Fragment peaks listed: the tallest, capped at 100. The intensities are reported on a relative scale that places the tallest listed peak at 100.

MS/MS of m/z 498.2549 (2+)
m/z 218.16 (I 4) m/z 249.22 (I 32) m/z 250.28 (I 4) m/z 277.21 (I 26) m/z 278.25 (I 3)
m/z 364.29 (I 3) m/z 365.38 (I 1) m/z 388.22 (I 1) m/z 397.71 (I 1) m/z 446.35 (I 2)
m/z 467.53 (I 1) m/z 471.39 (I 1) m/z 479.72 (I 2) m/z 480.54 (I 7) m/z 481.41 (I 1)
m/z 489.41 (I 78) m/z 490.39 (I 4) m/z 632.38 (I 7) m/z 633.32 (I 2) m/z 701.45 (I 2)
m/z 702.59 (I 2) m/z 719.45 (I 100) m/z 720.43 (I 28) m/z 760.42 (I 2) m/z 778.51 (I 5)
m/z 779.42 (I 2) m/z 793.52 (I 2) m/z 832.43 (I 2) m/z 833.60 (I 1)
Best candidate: YLSGELDAK
P(correct): 99%
PTMs: none | Matched intensity: 90% | Backbone bonds with an ion: 4 of 8
Peak assignments: 218.16 -> y2+, 446.35 -> y4+, 632.38 -> y6+, 719.45 -> y7+, 277.21 -> b2+, 364.29 -> b3+, 778.51 -> b7+, 701.45 -> y7-H2O+, 760.42 -> b7-H2O+, 249.22 -> a2+, 489.41 -> prec-H2O++, 365.38 -> b3+ M+1, 633.32 -> y6+ M+1, 720.43 -> y7+ M+1, 779.42 -> b7+ M+1

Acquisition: Species in the dataset: Bathymodiolus thermophilus and Bathymodiolus azoricus. Experimental condition: material: gill tissue. Proteins were proteolysed with trypsin. MS2 resolution: low (0.5 m/z tolerance).